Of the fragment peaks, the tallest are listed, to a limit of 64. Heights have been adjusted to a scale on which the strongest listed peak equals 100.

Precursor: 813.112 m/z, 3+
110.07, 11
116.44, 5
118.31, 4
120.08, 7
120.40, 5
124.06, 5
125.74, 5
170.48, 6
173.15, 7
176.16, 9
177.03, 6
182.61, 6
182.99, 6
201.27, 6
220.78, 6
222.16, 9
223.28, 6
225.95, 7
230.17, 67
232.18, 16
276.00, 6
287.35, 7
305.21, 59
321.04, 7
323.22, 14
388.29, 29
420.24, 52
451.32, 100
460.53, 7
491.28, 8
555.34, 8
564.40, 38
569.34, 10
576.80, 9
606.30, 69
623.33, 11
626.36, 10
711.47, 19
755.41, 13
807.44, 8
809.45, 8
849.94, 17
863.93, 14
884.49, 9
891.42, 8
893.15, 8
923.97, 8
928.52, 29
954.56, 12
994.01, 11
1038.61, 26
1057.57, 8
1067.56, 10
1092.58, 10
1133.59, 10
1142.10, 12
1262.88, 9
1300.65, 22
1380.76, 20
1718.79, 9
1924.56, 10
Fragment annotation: Imm-F = 120.08, tag ion = 305.21, b1 = 420.24, y1 = 451.32, b2 = 491.28, y2 = 564.40, b5²⁺ = 569.34, b3 = 606.30, b6²⁺ = 626.36, y3 = 711.47, b8²⁺ = 755.41, precursor-NH3³⁺ = 807.44, b10²⁺ = 863.93, y5 = 928.52, b12²⁺ = 994.01, b4 = 1038.61, y6 = 1057.57, y8 = 1300.65, b7 = 1380.76
Peptide matches:
1. (+304.21)-DADK(+304.21)VNEEGC(+57.02)FIK(+304.21) (very strong, 99%)
Mods: a TMTpro tag on the N-terminus, a TMTpro tag on K4, carbamidomethylation on C10 and a TMTpro tag on K13 | Formula: C88[13C]21H176N20[15N]6O33S | Monoisotopic mass: 2436.3140 Da | Matched intensity: 55% | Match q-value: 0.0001

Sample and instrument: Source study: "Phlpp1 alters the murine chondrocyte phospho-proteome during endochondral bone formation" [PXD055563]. organism=Mus musculus. Sample conditions: material: chondrocytes; extract: total protein (unenriched); fraction: 11. The protease used was trypsin. Which instrument? Orbitrap Fusion Lumos.